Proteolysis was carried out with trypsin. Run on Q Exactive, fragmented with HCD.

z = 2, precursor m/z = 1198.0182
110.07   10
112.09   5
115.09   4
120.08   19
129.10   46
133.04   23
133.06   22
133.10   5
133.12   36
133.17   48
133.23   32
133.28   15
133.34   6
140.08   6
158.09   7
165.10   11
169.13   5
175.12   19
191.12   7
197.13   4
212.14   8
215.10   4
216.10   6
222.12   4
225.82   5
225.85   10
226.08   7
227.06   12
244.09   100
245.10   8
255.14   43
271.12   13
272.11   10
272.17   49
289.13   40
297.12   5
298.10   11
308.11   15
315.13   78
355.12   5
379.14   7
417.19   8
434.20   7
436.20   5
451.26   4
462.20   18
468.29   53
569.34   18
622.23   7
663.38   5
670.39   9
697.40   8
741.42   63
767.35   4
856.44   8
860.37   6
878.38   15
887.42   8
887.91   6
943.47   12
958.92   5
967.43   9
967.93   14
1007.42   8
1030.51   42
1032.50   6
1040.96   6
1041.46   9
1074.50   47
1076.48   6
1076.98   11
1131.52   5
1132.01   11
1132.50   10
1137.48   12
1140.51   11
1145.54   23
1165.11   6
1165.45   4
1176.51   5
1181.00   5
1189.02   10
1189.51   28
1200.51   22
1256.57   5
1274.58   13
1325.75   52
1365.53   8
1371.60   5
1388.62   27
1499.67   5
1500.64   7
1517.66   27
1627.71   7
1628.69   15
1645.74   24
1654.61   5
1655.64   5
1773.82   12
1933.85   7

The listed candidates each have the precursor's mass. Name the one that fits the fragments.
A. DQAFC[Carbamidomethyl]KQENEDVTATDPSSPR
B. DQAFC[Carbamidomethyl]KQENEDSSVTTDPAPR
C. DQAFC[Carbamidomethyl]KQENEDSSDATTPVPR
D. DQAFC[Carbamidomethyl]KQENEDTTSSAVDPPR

The answer is C.

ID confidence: 99%
Peak annotations:
244.09,b2
315.13,b3
741.42,y7
468.29,y4
272.17,y2
255.14,y2-NH3
1030.51,y10
289.13,internal C[Carbamidomethyl]K
1189.51,p-NH3 2+
1388.62,y13
1517.66,y14
1645.74,y15
133.04,Imm-C(cam)
1145.54,y11
120.08,Imm-F
175.12,y1
462.20,b4
569.34,y5
1628.69,y15-NH3
308.11,internal FC[Carbamidomethyl]
878.38,b7
967.93,y17 2+ M+1
1274.58,y12
1773.82,y16
227.06,b2-NH3
943.47,y9
1076.98,y19 2+ M+1
298.10,b3-NH3
1140.51,y20 2+
1189.02,p-H2O 2+
670.39,y6
1041.46,y18 2+ M+1
967.43,y17 2+
1007.42,b8
856.44,y8
1365.53,b11
417.19,internal C[Carbamidomethyl]KQ
379.14,internal AFC[Carbamidomethyl]
434.20,a4
158.09,y1-NH3
226.08,b2-H2O
1500.64,y14-NH3
622.23,b5
1627.71,y15-H2O
1933.85,y17
1040.96,y18 2+
1076.48,y19 2+
860.37,b7-H2O
216.10,a2
297.12,b3-H2O
1371.60,y13-NH3
112.09,Imm-R-NH3
169.13,internal PV-CO
958.92,y17-NH3 2+
1256.57,y12-H2O
436.20,internal FC[Carbamidomethyl]K
1654.61,b14
451.26,y4-NH3
197.13,internal PV